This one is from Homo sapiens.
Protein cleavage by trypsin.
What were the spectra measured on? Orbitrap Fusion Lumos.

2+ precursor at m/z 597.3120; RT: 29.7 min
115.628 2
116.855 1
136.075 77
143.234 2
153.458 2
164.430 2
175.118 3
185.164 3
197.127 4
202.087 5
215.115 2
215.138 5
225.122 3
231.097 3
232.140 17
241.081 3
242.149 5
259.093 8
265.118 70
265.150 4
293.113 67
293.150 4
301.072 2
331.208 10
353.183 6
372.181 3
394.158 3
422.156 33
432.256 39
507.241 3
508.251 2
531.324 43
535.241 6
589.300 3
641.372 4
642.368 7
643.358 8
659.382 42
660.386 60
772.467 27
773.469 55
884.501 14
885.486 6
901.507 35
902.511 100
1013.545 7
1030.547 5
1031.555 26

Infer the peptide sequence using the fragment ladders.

The precursor is at m/z 597.3120, its charge is 2+, and its neutral mass is 1192.609 Da.

y ladder, starting at 19.018 for water plus a proton, read from the C-terminus:
y1 175.118: +156.100 = R
y2 232.140: +57.022 = G
y3 331.208: +99.068 = V
y4 432.256: +101.048 = T
y5 531.324: +99.068 = V
y6 659.382: +128.058 = Q
y7 772.467: +113.085 = L/I
y8 901.507: +129.040 = E
y9 1030.547: +129.040 = E
Interval from the last y ion to the full peptide (MH+): 163.07 = Y

Reading the b ions from the N-terminus, with a proton (1.007) as the start:
b2 293.113: +292.106 = a gap consistent with E + Y
b3 422.156: +129.043 = E
b4 535.241: +113.085 = L/I

Answer: the peptide is YEELQVTVGR, with calculated mass 1192.609 Da. The ladders do not distinguish L from I.

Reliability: 99%
Fragment matches: Imm-Y at 136.075; a2 at 265.118; b2 at 293.113; y5 at 531.324; y6 at 659.382; y4 at 432.256; y8 at 901.507; b3 at 422.156; y7 at 772.467; y2 at 232.140; y3 at 331.208; internal EE at 259.093; b4 at 535.241; y9 at 1030.547; internal LQ at 242.149; y6-18 at 641.372; a4 at 507.241; internal EE-18 at 241.081; internal EE-28 at 231.097; y1 at 175.118; a3 at 394.158; y2-17 at 215.115